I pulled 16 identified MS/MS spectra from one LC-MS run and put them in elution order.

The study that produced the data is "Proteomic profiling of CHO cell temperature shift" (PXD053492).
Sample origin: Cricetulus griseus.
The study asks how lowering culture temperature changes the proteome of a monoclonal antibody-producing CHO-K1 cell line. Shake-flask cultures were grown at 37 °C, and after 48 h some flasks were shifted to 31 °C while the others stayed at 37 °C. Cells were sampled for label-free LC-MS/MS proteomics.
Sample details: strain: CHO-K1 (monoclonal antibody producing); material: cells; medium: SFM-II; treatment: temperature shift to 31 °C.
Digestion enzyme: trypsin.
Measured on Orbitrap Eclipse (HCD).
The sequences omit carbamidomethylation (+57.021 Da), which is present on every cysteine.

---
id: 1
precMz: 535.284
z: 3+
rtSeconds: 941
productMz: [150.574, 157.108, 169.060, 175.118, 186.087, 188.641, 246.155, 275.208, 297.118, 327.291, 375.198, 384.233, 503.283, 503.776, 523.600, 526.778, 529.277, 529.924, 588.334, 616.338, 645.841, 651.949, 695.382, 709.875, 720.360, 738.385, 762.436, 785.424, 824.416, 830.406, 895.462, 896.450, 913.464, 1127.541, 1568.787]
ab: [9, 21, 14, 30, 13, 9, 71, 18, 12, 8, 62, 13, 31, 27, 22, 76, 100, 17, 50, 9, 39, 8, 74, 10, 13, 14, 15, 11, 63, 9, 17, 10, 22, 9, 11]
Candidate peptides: {"QGQDGLSGVKETEKK": "highly likely"}
PTMs: none; Formula: C66H114N20O26
Annotation: 275.208 -> y2; 762.436 -> y6; 503.283 -> y9++; 588.334 -> y11++; 645.841 -> y12++; 709.875 -> y13++; 738.385 -> y14++; 186.087 -> b2; 616.338 -> y5-H2O; 169.060 -> b2-NH3; 297.118 -> b3-NH3; 720.360 -> b14-H2O++; 529.277 -> parent-H2O+++
Likely co-fragmented peptide: RQVPVDEAR, charge 2, m/z 535.29; its peaks: 175.118 -> y1; 246.155 -> y2; 375.198 -> y3; 384.233 -> b3; 695.382 -> b6; 895.462 -> b8

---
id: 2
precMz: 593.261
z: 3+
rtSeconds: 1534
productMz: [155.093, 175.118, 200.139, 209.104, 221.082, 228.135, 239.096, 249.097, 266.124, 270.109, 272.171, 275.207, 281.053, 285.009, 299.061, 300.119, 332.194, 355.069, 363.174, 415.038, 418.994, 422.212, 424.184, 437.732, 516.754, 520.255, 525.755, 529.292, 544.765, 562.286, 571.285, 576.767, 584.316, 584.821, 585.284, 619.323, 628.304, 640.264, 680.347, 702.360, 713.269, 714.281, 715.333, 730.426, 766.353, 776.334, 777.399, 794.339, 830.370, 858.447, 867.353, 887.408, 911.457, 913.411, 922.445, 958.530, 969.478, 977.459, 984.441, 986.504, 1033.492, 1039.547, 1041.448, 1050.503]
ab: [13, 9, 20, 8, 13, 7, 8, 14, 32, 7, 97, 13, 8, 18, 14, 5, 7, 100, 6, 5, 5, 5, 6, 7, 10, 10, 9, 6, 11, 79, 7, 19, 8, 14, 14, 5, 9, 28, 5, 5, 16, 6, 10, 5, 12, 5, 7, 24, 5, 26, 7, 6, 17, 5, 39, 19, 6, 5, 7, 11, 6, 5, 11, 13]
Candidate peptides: {"HAETSGGPGPGDSGPSDPR": "almost certain"}
PTMs: none; Formula: C71H108N24O30
Annotation: 175.118 -> y1; 272.171 -> y2; 571.285 -> y5; 628.304 -> y6; 715.333 -> y7; 830.370 -> y8; 984.441 -> y10; 1041.448 -> y11; 209.104 -> b2; 640.264 -> b7; 794.339 -> b9; 776.334 -> b9-H2O; 270.109 -> PGD internal; 300.119 -> PSD internal; 424.184 -> PGPGD internal

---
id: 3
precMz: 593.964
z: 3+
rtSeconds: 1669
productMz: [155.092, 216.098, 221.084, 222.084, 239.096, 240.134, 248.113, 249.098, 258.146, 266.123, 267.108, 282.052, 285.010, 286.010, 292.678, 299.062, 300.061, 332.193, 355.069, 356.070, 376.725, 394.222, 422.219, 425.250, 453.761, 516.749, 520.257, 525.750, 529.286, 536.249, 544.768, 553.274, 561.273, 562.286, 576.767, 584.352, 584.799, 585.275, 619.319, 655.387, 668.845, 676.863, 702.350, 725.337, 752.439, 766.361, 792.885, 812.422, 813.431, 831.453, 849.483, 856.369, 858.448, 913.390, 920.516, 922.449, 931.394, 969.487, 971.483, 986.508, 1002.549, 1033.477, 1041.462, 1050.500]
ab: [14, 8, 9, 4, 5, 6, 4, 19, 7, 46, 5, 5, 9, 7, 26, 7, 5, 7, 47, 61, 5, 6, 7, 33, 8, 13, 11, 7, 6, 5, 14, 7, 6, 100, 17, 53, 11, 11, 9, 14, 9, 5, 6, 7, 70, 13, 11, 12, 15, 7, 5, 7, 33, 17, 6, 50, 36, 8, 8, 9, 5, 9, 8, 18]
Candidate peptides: {"ADEKVDESGPPAPSKPR": "highly likely"}
PTMs: none; Formula: C75H122N22O28
Annotation: 584.352 -> y5; 292.678 -> y5++; 655.387 -> y6; 752.439 -> y7; 376.725 -> y7++; 849.483 -> y8; 425.250 -> y8++; 453.761 -> y9++; 668.845 -> y13++; 931.394 -> b9; 856.369 -> b8-H2O; 913.390 -> b9-H2O

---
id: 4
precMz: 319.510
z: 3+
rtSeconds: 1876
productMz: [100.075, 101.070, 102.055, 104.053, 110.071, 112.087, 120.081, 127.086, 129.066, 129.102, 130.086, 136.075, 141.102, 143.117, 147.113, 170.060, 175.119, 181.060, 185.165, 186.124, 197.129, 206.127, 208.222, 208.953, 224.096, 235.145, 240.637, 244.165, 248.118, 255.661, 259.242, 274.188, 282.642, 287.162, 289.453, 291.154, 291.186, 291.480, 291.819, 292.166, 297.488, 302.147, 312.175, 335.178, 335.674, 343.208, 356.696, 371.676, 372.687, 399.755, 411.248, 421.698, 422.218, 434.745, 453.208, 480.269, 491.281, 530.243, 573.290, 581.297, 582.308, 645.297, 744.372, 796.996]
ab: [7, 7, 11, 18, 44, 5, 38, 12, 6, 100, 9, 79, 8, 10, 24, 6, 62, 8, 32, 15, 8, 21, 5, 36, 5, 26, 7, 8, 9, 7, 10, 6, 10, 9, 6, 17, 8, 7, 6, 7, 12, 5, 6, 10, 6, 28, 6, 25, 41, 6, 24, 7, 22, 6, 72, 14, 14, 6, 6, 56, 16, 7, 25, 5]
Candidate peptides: {"LVYKYDR": "almost certain"}
PTMs: none; Formula: C45H69N11O12
Annotation: 175.119 -> y1; 453.208 -> y3; 581.297 -> y4; 291.154 -> y4++; 744.372 -> y5; 372.687 -> y5++; 422.218 -> y6++; 282.642 -> y4-NH3++; 185.165 -> a2; 112.087 -> immonium R-NH3; 136.075 -> immonium Y

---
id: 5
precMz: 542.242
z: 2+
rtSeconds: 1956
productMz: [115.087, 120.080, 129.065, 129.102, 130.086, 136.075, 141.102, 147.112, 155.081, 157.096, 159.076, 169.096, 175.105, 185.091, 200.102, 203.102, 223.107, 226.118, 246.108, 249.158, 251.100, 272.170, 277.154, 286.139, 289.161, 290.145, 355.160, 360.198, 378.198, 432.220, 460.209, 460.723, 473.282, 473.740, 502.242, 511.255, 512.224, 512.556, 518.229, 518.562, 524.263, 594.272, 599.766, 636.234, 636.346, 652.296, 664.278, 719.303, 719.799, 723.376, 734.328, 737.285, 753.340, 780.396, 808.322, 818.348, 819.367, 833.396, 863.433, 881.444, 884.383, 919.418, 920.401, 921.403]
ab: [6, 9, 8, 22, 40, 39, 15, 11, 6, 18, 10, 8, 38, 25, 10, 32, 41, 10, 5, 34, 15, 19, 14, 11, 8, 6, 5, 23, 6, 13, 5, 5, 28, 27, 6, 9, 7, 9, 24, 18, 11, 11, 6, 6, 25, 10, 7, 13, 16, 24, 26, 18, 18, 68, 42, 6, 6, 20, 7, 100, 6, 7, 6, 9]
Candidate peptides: {"AGAMTSAMSEK": "highly likely"}
PTMs: none; Formula: C42H74N12O17S2
Annotation: 147.112 -> y1; 652.296 -> y6; 753.340 -> y7; 884.383 -> y8; 129.065 -> b2; 200.102 -> b3; 808.322 -> b9; 129.102 -> y1-H2O; 130.086 -> y1-NH3
Likely co-fragmented peptide: TTTGSYIANR, charge 2, m/z 542.27; its peaks: 203.102 -> b2; 289.161 -> y2; 360.198 -> y3; 473.282 -> y4; 636.346 -> y5; 723.376 -> y6; 780.396 -> y7; 881.444 -> y8

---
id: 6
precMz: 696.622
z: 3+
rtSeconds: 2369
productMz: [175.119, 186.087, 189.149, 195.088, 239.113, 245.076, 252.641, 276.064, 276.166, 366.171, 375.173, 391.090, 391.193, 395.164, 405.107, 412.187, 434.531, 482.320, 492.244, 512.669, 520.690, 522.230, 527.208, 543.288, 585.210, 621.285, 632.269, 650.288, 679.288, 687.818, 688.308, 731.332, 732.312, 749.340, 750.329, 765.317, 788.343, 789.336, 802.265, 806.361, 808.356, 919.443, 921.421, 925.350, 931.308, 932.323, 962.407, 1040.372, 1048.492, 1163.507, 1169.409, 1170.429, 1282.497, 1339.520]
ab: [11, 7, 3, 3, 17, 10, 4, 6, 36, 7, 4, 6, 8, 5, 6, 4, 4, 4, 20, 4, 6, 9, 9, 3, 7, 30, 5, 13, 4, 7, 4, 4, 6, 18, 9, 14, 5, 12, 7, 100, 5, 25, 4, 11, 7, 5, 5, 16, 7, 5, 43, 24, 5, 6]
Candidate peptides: {"HTPGEQDCDELGQETDTR": "almost certain"}
PTMs: only the fixed ones; Formula: C81H126N26O37S
Annotation: 175.119 -> y1; 276.166 -> y2; 391.193 -> y3; 492.244 -> y4; 621.285 -> y5; 749.340 -> y6; 375.173 -> y6++; 806.361 -> y7; 919.443 -> y8; 1048.492 -> y9; 1163.507 -> y10; 239.113 -> b2; 522.230 -> b5; 650.288 -> b6; 765.317 -> b7; 925.350 -> b8; 1040.372 -> b9; 520.690 -> b9++; 1169.409 -> b10; 585.210 -> b10++; 1282.497 -> b11; 1339.520 -> b12; 731.332 -> y6-H2O; 732.312 -> y6-NH3; 366.171 -> y6-H2O++; 789.336 -> y7-NH3; 186.087 -> GQ internal; 245.076 -> DE internal; 276.064 -> DC internal; 391.090 -> DCD internal; 405.107 -> CDE internal; 527.208 -> PGEQD internal

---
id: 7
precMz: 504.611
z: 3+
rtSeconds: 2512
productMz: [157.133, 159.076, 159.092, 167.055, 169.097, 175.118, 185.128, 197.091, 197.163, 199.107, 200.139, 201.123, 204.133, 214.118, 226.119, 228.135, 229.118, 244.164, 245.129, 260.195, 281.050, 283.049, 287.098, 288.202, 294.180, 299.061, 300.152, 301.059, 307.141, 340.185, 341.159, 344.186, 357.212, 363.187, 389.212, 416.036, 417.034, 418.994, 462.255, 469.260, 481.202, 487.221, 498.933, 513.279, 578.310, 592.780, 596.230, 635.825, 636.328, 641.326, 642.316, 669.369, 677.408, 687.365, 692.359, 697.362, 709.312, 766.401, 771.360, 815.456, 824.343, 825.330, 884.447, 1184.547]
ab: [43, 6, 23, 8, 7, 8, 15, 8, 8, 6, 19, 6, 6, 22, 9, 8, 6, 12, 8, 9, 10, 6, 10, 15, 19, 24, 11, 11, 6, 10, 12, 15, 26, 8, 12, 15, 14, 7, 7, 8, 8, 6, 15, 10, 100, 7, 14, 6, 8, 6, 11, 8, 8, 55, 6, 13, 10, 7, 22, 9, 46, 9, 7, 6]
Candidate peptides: {"KLDPGWKPQVSEK": "almost certain"}
PTMs: none; Formula: C69H110N18O20
Annotation: 363.187 -> y3; 462.255 -> y4; 687.365 -> y6; 344.186 -> y6++; 815.456 -> y7; 578.310 -> y10++; 635.825 -> y11++; 692.359 -> y12++; 357.212 -> b3; 697.362 -> b6; 340.185 -> b3-NH3; 669.369 -> a6; 498.933 -> parent-NH3+++; 341.159 -> PGW internal; 159.092 -> immonium W; 636.328 -> y11++ 13C
Likely co-fragmented peptide: ALDLDSSCK, charge 2, m/z 504.73; its peaks: 185.128 -> b2; 300.152 -> b3; 307.141 -> y2; 481.202 -> y4; 596.230 -> y5; 709.312 -> y6; 824.343 -> y7

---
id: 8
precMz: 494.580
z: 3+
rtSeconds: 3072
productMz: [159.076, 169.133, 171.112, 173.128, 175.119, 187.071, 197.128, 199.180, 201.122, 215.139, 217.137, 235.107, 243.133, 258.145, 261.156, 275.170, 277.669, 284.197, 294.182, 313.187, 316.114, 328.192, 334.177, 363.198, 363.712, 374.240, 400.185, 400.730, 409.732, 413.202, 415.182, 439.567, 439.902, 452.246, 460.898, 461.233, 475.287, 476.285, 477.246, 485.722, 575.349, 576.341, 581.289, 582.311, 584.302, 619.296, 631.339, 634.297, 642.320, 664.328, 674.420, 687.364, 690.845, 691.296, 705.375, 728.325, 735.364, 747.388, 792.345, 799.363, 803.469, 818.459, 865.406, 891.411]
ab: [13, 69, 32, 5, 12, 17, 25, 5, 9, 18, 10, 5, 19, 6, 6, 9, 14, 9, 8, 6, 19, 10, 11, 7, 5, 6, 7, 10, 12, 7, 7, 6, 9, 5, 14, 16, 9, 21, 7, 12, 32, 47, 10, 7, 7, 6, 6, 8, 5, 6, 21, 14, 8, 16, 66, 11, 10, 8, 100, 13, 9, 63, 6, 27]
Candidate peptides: {"TPGKEAVAM(ox)ESFAK": "highly likely"}
PTMs: oxidation on M9; Formula: C64H104N16O22S
Annotation: 452.246 -> y4; 581.289 -> y5; 728.325 -> y6; 799.363 -> y7; 400.185 -> y7++; 642.320 -> y12++; 690.845 -> y13++; 460.898 -> y13+++; 584.302 -> b6; 201.122 -> y2-NH3; 664.328 -> y6-CH4SO; 735.364 -> y7-CH4SO; 171.112 -> a2; 461.233 -> y13+++ 13C
Likely co-fragmented peptide: DAEVVLTSR, charge 2, m/z 495.26; its peaks: 175.119 -> y1; 187.071 -> b2; 316.114 -> b3; 363.198 -> y3; 415.182 -> b4; 476.285 -> y4; 575.349 -> y5; 674.420 -> y6

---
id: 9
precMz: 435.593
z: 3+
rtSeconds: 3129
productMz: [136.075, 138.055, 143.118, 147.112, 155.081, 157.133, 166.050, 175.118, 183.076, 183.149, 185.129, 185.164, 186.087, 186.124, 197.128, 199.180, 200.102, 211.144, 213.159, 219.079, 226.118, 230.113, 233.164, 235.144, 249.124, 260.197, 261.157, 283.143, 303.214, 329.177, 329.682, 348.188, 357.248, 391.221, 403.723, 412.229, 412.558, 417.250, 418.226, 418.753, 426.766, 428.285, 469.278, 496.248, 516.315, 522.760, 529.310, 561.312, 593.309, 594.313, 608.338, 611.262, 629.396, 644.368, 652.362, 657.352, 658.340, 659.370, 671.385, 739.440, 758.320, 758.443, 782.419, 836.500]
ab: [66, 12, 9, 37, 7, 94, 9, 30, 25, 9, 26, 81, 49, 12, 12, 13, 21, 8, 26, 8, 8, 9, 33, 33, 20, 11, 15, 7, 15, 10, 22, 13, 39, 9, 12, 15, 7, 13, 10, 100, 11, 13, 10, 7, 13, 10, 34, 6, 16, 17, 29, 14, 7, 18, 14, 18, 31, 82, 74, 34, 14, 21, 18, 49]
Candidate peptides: {"AIANVPPIPEKR": "almost certain"}
PTMs: none; Formula: C59H101N17O16
Annotation: 175.118 -> y1; 303.214 -> y2; 529.310 -> y4; 739.440 -> y6; 836.500 -> y7; 418.753 -> y7++; 185.129 -> b2; 469.278 -> b5; 157.133 -> a2

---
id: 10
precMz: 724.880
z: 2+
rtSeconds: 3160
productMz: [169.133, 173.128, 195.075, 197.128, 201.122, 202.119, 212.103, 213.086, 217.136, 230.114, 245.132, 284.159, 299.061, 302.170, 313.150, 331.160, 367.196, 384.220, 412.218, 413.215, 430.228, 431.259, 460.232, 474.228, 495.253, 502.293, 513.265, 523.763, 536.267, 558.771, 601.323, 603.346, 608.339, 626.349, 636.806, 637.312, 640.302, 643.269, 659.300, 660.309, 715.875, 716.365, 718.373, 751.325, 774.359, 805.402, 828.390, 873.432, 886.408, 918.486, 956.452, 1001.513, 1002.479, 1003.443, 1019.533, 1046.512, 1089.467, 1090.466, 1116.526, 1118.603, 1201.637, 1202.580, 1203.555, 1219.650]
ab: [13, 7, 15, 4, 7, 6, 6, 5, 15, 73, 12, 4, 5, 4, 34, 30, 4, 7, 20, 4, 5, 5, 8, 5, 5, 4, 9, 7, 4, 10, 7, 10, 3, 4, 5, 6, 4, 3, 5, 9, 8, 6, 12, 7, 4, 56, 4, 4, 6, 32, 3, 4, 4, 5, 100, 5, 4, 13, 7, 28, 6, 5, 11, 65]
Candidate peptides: {"TQTVTISDTANAVK": "almost certain"}
PTMs: none; Formula: C60H105N17O24
Annotation: 431.259 -> y4; 502.293 -> y5; 603.346 -> y6; 718.373 -> y7; 805.402 -> y8; 918.486 -> y9; 1019.533 -> y10; 1118.603 -> y11; 1219.650 -> y12; 230.114 -> b2; 331.160 -> b3; 430.228 -> b4; 1201.637 -> y12-H2O; 601.323 -> y12-H2O++; 212.103 -> b2-H2O; 213.086 -> b2-NH3; 313.150 -> b3-H2O; 412.218 -> b4-H2O; 513.265 -> b5-H2O; 626.349 -> b6-H2O; 202.119 -> a2; 715.875 -> parent-H2O++; 716.365 -> parent-NH3++; 173.128 -> TV-CO internal; 201.122 -> TV internal; 284.159 -> TVT-H2O internal; 302.170 -> TVT internal

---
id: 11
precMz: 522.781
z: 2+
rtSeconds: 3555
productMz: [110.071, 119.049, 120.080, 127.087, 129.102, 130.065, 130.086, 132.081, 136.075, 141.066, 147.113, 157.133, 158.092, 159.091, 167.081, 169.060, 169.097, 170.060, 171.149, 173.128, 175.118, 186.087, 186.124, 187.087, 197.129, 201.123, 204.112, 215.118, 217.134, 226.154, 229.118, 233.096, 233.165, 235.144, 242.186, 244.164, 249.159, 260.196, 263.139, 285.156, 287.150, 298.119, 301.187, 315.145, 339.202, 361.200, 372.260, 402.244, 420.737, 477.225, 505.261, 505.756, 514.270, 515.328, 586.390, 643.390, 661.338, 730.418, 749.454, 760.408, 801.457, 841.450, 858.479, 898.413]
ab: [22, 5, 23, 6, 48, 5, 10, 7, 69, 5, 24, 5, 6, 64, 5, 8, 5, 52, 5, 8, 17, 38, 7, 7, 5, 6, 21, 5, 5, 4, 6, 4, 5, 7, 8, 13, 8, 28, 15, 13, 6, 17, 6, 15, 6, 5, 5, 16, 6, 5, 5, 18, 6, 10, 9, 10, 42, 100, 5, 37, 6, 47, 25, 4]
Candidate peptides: {"WQSQLGGLR": "almost certain"}
PTMs: none; Formula: C46H73N15O13
Annotation: 175.118 -> y1; 402.244 -> y4; 515.328 -> y5; 643.390 -> y6; 730.418 -> y7; 858.479 -> y8; 315.145 -> b2; 158.092 -> y1-NH3; 841.450 -> y8-NH3; 420.737 -> y8-H2O++; 298.119 -> b2-NH3; 287.150 -> a2; 514.270 -> parent-NH3++; 159.091 -> immonium W

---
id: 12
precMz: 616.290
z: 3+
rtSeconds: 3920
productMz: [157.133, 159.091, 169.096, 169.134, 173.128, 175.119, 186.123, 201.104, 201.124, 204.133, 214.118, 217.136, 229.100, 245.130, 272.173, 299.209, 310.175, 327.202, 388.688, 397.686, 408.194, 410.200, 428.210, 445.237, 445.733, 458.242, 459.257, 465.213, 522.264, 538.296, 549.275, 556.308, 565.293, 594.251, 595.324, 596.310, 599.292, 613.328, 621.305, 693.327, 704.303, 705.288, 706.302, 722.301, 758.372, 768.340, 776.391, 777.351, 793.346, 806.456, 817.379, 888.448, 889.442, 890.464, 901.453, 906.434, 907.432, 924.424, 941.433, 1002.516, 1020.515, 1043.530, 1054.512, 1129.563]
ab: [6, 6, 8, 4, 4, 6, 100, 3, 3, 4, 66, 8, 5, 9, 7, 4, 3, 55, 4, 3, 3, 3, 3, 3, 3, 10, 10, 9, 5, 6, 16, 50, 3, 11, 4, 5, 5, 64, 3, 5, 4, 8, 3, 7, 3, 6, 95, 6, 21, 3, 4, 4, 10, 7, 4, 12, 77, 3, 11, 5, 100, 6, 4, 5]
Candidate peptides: {"KTSDFNTFLAQEGCTK": "highly likely"}
PTMs: only the fixed ones; Formula: C79H123N21O28S
Annotation: 408.194 -> y3; 465.213 -> y4; 594.251 -> y5; 722.301 -> y6; 793.346 -> y7; 906.434 -> y8; 693.327 -> b6; 397.686 -> b7++; 941.433 -> b8; 1054.512 -> b9; 704.303 -> y6-H2O; 705.288 -> y6-NH3; 777.351 -> b7-NH3; 388.688 -> b7-H2O++; 924.424 -> b8-NH3

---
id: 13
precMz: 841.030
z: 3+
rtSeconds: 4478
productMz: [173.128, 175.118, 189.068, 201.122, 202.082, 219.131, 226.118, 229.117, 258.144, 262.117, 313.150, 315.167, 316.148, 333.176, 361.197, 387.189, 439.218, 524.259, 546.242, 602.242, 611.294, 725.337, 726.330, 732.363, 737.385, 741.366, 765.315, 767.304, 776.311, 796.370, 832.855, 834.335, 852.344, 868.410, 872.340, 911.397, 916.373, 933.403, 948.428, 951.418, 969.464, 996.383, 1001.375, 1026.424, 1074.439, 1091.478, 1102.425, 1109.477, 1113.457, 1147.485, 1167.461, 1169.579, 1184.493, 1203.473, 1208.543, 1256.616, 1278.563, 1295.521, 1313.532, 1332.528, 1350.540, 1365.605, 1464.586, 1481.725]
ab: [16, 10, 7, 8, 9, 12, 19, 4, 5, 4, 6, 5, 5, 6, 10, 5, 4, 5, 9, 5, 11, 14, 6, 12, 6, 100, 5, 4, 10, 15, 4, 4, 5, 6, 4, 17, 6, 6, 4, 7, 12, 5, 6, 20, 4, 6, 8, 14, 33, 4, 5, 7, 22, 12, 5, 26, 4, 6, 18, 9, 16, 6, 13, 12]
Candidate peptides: {"YGSGSGQQSVTGVEASDDANSYWR": "almost certain"}
PTMs: none; Formula: C105H153N31O42
Annotation: 175.118 -> y1; 361.197 -> y2; 524.259 -> y3; 611.294 -> y4; 725.337 -> y5; 796.370 -> y6; 911.397 -> y7; 1026.424 -> y8; 1113.457 -> y9; 1184.493 -> y10; 1313.532 -> y11; 765.315 -> b8; 852.344 -> b9; 951.418 -> b10; 1109.477 -> b12; 1208.543 -> b13; 1167.461 -> y10-NH3; 1295.521 -> y11-H2O; 834.335 -> b9-H2O; 933.403 -> b10-H2O; 1091.478 -> b12-H2O; 202.082 -> GSG internal; 258.144 -> VTG internal; 315.167 -> QSV internal; 387.189 -> TGVE internal
Likely co-fragmented peptide: TVPQSSLTMGQLYEK, charge 2, m/z 841.42; its peaks: 201.122 -> b2; 439.218 -> y3; 737.385 -> y6; 969.464 -> y8; 1169.579 -> y10; 1256.616 -> y11; 1481.725 -> y13

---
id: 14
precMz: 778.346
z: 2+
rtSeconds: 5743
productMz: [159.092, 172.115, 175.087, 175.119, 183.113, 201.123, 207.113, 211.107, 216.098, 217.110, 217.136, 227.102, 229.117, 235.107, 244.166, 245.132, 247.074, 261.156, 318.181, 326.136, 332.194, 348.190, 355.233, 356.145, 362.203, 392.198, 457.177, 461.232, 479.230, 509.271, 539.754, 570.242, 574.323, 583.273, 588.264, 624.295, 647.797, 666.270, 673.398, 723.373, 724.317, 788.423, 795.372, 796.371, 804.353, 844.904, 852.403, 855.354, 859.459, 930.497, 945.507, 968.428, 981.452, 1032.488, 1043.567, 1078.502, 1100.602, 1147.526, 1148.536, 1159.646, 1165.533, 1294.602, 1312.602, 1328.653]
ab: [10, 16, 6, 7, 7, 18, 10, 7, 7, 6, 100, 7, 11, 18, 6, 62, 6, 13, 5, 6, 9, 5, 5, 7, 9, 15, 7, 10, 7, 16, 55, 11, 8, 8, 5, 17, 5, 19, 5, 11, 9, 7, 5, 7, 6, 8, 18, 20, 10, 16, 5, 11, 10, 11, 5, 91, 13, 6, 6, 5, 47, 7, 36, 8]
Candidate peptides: {"EVMDLIMACCVSK": "highly likely"}
PTMs: only the fixed ones; Formula: C63H110N16O21S4
Annotation: 724.317 -> y6; 855.354 -> y7; 968.428 -> y8; 229.117 -> b2; 588.264 -> b5; 211.107 -> b2-H2O; 457.177 -> b4-H2O; 201.123 -> a2
Likely co-fragmented peptide: EVDLGLAADVGTLQR, charge 2, m/z 778.91; its peaks: 175.119 -> y1; 574.323 -> y5; 673.398 -> y6; 788.423 -> y7; 859.459 -> y8; 930.497 -> y9; 1100.602 -> y11

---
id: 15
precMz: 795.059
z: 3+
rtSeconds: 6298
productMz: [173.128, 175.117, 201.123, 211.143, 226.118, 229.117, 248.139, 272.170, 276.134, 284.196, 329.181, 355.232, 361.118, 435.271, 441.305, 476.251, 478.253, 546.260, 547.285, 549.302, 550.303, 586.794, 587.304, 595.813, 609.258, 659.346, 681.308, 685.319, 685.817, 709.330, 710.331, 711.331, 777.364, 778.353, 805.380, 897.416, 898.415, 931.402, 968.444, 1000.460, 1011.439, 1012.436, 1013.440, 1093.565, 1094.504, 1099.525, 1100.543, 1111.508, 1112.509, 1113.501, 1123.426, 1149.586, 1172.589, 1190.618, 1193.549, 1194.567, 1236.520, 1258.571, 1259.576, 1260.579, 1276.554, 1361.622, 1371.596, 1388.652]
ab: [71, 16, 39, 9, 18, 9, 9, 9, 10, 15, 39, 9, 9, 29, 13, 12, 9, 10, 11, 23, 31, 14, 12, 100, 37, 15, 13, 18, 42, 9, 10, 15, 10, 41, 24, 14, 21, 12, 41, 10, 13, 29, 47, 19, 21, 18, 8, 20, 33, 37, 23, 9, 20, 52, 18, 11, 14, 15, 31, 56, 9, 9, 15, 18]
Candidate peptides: {"DVQHEPVYPQPPFTFSELPR": "highly likely"}
PTMs: none; Formula: C111H159N27O32
Annotation: 175.117 -> y1; 272.170 -> y2; 1093.565 -> y9; 547.285 -> y9++; 1190.618 -> y10; 595.813 -> y10++; 609.258 -> b5; 805.380 -> b7; 968.444 -> b8; 1193.549 -> b10; 1172.589 -> y10-H2O; 587.304 -> y10-NH3++; 685.319 -> b12-H2O++; 685.817 -> b12-NH3++

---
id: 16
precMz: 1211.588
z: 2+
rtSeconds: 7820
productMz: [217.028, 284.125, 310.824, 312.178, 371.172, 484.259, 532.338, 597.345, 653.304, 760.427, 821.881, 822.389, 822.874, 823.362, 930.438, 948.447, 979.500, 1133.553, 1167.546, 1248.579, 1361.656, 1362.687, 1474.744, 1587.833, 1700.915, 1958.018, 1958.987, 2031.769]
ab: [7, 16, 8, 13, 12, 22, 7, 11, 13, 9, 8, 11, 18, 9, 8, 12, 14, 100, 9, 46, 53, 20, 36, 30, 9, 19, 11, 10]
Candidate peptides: {"ATEYPCLLILDPQNEFETLR": "highly likely"}
PTMs: only the fixed ones; Formula: C108H168N26O35S
Annotation: 1133.553 -> y9; 1248.579 -> y10; 1361.656 -> y11; 1474.744 -> y12; 1587.833 -> y13; 1700.915 -> y14; 1958.018 -> y16; 979.500 -> y16++; 948.447 -> b8; 284.125 -> b3-H2O; 930.438 -> b8-H2O; 371.172 -> PCL internal; 484.259 -> PCLL internal